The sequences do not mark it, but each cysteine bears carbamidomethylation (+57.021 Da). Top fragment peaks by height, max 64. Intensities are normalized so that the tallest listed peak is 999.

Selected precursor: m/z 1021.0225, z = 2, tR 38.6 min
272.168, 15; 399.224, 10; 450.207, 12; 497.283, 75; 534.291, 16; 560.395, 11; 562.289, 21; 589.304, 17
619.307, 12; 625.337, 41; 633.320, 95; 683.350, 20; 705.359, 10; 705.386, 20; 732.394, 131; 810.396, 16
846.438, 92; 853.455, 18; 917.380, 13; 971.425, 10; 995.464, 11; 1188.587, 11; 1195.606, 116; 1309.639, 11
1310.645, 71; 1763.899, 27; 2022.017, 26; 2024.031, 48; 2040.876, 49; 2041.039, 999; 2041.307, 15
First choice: YLGDLAVNPSGTGLGQ(+0.98)PGAPR
How sure: likely
Peak annotations: 272.168 y2+, 497.283 y5+, 683.350 y7+, 853.455 y9+, 1195.606 y13+, 1309.639 y14+, 562.289 b5+, 633.320 b6+, 732.394 b7+, 846.438 b8+, 1188.587 b12+, 589.304 y13-H2O++, 534.291 a5+, 2041.039 precursor+, 399.224 internal LGDL

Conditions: This one is from Caulobacter vibrioides NA1000. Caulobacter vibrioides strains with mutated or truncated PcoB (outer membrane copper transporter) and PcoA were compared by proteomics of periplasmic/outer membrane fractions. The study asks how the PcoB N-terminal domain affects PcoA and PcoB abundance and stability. The sample: strain: NA1000; medium: PYE. Protein cleavage by trypsin. Data acquired on timsTOF Pro.